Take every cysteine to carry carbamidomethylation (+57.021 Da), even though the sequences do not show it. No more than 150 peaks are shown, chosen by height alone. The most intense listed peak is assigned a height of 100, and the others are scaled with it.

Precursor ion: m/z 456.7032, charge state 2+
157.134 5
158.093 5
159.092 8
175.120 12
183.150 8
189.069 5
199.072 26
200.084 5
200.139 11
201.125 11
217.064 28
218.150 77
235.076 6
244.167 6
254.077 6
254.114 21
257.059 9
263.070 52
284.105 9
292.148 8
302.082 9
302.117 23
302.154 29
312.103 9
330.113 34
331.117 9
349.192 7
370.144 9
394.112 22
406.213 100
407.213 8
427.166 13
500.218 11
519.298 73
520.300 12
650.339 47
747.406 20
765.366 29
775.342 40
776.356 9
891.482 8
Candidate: M(+15.99)DMVAMAK 0.85
Precursor mass error: +0.4 ppm; Intensity explained: 54%; Backbone bonds with an ion: 5 of 7; Protein match: 2-oxoacid:ferredoxin oxidoreductase beta subunit (forB, A0A0K2GBJ6); Location: 189-196; Neutral mass: 911.392 Da
Peak identities:
y2	218.15
y3	349.19
y5	519.30
y6	650.34
y7	765.37
b2	263.07
b3	394.11
y2-18	200.14
y2-17	201.13
b2-64	199.07
b3-64	330.11
b5-64	500.22
a2	235.08
internal MVA	302.15
b3-64+i	331.12
y5+i	520.30

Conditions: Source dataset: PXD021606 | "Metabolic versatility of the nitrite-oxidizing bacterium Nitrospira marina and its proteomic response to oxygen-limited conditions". Species: Nitrospira marina Nb-295. Nitrospira marina Nb-295 genome was analysed and its physiology tested; the proteome was compared between cultures grown at atmospheric O2 (~200 µM) and O2-limiting conditions (~5.6 µM). Cells were harvested in exponential growth from replicate cultures of each treatment and analysed by shotgun proteomics with spectral counting. Experimental condition: strain: Nb-295; material: cells. Digestion enzyme: trypsin. The mass spectrometer was Q Exactive.